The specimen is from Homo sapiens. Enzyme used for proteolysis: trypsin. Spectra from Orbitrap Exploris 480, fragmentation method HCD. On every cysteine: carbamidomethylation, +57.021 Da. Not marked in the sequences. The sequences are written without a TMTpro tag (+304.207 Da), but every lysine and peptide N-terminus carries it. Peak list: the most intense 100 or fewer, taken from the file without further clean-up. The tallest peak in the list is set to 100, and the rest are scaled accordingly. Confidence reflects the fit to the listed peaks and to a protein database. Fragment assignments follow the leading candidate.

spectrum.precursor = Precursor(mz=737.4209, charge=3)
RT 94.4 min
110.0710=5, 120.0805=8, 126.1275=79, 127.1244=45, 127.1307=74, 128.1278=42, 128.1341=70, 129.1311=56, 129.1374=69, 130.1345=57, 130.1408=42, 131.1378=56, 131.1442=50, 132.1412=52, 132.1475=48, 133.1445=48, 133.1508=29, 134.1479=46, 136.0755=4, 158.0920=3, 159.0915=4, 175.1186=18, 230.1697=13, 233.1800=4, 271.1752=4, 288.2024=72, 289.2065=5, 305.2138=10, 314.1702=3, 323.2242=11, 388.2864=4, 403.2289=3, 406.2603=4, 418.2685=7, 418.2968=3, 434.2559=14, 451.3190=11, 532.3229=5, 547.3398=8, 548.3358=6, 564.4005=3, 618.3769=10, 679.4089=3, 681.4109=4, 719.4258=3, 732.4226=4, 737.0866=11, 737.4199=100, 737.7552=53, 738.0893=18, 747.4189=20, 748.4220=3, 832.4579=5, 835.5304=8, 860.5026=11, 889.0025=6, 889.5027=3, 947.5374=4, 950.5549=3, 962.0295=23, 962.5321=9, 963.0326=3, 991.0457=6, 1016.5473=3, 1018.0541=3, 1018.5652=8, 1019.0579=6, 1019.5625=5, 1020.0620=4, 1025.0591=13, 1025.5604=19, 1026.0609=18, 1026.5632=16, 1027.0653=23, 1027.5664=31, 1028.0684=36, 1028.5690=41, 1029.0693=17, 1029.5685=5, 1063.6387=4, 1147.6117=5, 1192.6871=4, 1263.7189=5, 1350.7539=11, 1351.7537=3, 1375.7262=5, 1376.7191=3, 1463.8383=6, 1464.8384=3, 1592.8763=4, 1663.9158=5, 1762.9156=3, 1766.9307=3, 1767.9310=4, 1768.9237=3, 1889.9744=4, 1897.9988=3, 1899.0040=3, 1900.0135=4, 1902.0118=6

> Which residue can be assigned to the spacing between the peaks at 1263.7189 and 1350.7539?
The interval measures 87.0350 and matches serine (S), residue mass 87.0320.

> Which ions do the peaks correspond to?
175.1186 (y1 +R), 288.2024 (y2 +L), 403.2289 (y3 +D), 835.5304 (y4 +K), 418.2685 (y4²⁺), 950.5549 (y5 +D), 1063.6387 (y6 +L), 532.3229 (y6²⁺), 1192.6871 (y7 +E), 1263.7189 (y8 +A), 1350.7539 (y9 +S), 1463.8383 (y10 +L), 732.4226 (y10²⁺), 1592.8763 (y11 +E), 1663.9158 (y12 +A), 832.4579 (y12²⁺), 889.0025 (y13²⁺ +L), 434.2559 (b1 +E), 547.3398 (b2 +L), 618.3769 (b3 +A), 747.4189 (b4 +E), 860.5026 (b5 +L), 947.5374 (b6 +S), 1018.5652 (b7 +A), 1147.6117 (b8 +E), 1375.7262 (b10 +LD), 962.0295 (b12²⁺ +KD), 158.0920 (y1-NH3), 271.1752 (y2-NH3), 406.2603 (a1), 719.4258 (a4), 737.4199 (precursor³⁺), 314.1702 (internal LAE), 548.3358 (internal DK), 305.2138 (tag ion), 126.1275 (tag reporter), 127.1244 (tag reporter), 127.1307 (tag reporter), 128.1278 (tag reporter), 128.1341 (tag reporter), 129.1311 (tag reporter), 129.1374 (tag reporter), 130.1345 (tag reporter), 130.1408 (tag reporter), 131.1378 (tag reporter), 131.1442 (tag reporter), 132.1412 (tag reporter), 132.1475 (tag reporter), 133.1445 (tag reporter), 133.1508 (tag reporter), 134.1479 (tag reporter), 289.2065 (y2 13C), 737.7552 (precursor³⁺ 13C), 738.0893 (precursor³⁺ 13C2), 748.4220 (b4 13C), 889.5027 (y13²⁺ 13C), 962.5321 (b12²⁺ 13C), 963.0326 (b12²⁺ 13C2), 1019.5625 (b7 13C), 1351.7537 (y9 13C), 1376.7191 (b10 13C), 1464.8384 (y10 13C)

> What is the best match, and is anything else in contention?
ELAELSAELDKDLR (firm)

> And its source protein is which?
Vinexin (SORBS3, O60504), residues 278 to 291.

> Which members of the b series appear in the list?
b1, b2, b3, b4, b5, b6, b7, b8, b10 and b12.